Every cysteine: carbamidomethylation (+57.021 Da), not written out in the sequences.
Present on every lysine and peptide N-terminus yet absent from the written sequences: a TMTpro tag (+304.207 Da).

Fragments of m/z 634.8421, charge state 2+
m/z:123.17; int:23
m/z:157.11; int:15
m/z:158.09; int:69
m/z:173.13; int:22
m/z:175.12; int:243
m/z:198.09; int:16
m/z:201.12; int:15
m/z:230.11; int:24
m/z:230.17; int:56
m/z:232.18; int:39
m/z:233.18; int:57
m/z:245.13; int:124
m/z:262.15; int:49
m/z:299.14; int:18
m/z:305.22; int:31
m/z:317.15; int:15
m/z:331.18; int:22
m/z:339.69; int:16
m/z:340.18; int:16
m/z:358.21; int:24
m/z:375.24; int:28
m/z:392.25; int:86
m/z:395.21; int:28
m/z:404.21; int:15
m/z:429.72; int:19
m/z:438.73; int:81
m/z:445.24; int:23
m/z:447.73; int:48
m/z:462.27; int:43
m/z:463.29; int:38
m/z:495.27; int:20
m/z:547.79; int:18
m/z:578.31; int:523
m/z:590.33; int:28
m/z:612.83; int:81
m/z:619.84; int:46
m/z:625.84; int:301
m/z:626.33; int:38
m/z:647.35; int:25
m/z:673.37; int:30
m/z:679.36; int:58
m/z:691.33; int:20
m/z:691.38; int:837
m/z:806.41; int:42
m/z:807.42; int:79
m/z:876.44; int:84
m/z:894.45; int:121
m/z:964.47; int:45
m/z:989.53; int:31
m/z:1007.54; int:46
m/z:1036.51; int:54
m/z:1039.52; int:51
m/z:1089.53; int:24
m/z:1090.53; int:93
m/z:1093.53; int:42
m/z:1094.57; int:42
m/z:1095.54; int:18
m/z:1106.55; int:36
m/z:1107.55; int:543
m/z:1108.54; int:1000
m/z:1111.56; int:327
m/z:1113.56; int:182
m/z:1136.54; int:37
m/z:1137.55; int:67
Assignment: SADTQSISR (confidence 0.99)
Modifications: only the fixed ones; Elemental formula: C45[13C]7H90N14[15N]2O20; Monoisotopic mass: 1267.6693 Da; Precursor error: +0.3 ppm; Share of listed intensity explained: 50%; Bond coverage: 8 of 8; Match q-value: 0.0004; From protein: Glycerol-3-phosphate dehydrogenase, mitochondrial (Gpd2, Q64521); Protein's organism: Mus musculus; Neutral mass: 1267.670 Da; Stretches of unproven order: none
Peak assignments: y(1) 175.12; y(2) 262.15; y(3) 375.24; y(4) 462.27; y(5) 590.33; y(6) 691.38; y(7) 806.41; b(1) 392.25; b(2) 463.29; b(3) 578.31; b(4) 679.36; b(5) 807.42; b(6) 894.45; b(7) 1007.54; b(8) 1094.57; y(1)-H2O 157.11; y(1)-NH3 158.09; y(2)-NH3 245.13; y(3)-NH3 358.21; y(4)-NH3 445.24; y(6)-H2O 673.37; b(6)-H2O 876.44; b(7)-H2O 989.53; prec-H2O(2+) 625.84; prec-NH3(2+) 626.33; internal-SI-CO 173.13; internal-SI 201.12; internal-TQ 230.11; internal-TQS-H2O 299.14; internal-TQS 317.15; whole tag 305.22

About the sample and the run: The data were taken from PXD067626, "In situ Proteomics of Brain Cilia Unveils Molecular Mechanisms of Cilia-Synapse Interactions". Derived from Mus musculus. Experimental condition: extract: streptavidin-enriched biotinylated proteins; fraction: fraction 2. Protease for the digest: trypsin. Fragmentation = HCD.